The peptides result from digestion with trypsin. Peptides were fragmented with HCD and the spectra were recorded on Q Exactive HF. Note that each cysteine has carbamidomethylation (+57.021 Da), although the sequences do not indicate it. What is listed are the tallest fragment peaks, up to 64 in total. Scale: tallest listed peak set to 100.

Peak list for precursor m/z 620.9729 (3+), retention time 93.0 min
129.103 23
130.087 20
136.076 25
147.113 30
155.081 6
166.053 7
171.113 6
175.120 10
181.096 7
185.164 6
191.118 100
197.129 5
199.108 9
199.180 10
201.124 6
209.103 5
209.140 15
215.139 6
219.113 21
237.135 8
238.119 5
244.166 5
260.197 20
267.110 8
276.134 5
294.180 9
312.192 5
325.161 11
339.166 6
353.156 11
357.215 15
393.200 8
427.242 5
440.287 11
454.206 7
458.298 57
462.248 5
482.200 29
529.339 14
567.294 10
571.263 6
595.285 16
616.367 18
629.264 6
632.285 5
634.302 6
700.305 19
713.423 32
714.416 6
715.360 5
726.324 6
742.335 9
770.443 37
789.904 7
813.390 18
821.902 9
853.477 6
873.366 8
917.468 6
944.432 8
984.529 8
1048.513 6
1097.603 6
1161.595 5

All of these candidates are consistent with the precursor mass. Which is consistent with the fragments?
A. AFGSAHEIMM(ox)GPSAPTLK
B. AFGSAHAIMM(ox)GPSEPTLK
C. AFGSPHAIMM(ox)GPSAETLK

AFGSAHEIMM(ox)GPSAPTLK, listed as A. Tally of matched b and y ions: 17 for A, 7 for B and 5 for C.

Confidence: 0.98
Interpreted peaks: y1 at 147.113 | y2 at 260.197 | y4 at 458.298 | y5 at 529.339 | y6 at 616.367 | y7 at 713.423 | y7^2+ at 357.215 | y8 at 770.443 | y10 at 1048.513 | y11 at 1161.595 | y16^2+ at 821.902 | b2 at 219.113 | b3 at 276.134 | b6 at 571.263 | b7 at 700.305 | b8 at 813.390 | b9 at 944.432 | y1-H2O at 129.103 | y1-NH3 at 130.087 | y4-H2O at 440.287 | y9-CH4SO at 853.477 | y11-CH4SO at 1097.603 | y16-CH4SO^2+ at 789.904 | a2 at 191.118 | GP internal at 155.081 | PT-CO internal at 171.113 | PT-H2O internal at 181.096 | TL-H2O internal at 197.129 | PT internal at 199.108 | AH internal at 209.103 | TL internal at 215.139 | HE internal at 267.110 | PTL-H2O internal at 294.180 | PTL internal at 312.192 | GSAH internal at 353.156